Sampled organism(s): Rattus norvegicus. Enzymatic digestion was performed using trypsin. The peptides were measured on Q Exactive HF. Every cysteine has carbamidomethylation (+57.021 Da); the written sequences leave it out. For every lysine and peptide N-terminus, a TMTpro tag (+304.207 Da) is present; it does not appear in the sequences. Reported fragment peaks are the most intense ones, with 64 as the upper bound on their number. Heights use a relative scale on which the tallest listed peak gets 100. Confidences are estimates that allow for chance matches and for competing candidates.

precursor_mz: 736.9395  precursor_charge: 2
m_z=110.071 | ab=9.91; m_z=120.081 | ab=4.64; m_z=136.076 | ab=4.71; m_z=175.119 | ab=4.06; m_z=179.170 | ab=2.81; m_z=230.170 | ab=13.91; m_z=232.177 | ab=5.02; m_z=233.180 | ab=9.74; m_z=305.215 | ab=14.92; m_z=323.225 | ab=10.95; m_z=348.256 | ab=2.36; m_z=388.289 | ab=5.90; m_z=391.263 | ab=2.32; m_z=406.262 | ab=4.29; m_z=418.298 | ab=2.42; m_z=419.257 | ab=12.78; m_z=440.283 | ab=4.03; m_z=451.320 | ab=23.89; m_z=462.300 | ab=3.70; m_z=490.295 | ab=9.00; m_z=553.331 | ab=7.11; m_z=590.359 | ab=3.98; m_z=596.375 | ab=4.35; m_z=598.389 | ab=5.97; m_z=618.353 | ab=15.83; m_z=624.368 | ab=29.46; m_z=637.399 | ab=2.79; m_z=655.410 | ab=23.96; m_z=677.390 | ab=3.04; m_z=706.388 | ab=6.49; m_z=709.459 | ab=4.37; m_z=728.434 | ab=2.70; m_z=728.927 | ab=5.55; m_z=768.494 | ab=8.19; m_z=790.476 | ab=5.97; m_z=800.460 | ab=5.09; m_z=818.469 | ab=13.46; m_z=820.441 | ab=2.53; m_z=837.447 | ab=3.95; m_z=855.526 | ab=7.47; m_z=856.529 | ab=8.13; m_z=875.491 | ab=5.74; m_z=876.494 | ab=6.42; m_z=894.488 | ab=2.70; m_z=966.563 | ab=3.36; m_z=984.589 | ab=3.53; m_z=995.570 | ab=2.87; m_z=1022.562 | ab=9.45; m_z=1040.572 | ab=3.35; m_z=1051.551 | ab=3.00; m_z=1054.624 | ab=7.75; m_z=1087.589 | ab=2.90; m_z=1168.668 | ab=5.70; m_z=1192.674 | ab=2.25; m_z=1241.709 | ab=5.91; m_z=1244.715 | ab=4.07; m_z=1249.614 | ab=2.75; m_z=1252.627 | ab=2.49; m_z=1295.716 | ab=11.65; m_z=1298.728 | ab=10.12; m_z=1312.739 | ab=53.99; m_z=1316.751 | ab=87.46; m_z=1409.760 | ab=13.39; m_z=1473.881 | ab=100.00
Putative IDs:
1. NAQSLGFK	almost certain
Elemental formula: C54[13C]14H111N13[15N]4O18
Monoisotopic mass: 1471.8644 Da
Mass error: +0.0 ppm
Explained intensity: 31%
Bonds covered: 7 of 7
Stretches of unproven order: none
Labelled peaks: 120.081 -> Imm-F | 305.215 -> tag ion | 391.263 -> a1 | 419.257 -> b1 | 451.320 -> y1 | 462.300 -> a2 | 490.295 -> b2 | 590.359 -> a3 | 598.389 -> y2 | 618.353 -> b3 | 637.399 -> y3-H2O | 655.410 -> y3 | 728.434 -> parent-NH3^2 | 768.494 -> y4 | 790.476 -> a5 | 800.460 -> b5-H2O | 818.469 -> b5 | 855.526 -> y5 | 856.529 -> y5 isotope | 875.491 -> b6 | 876.494 -> b6 isotope | 966.563 -> y6-NH3 | 1022.562 -> b7 | 1054.624 -> y7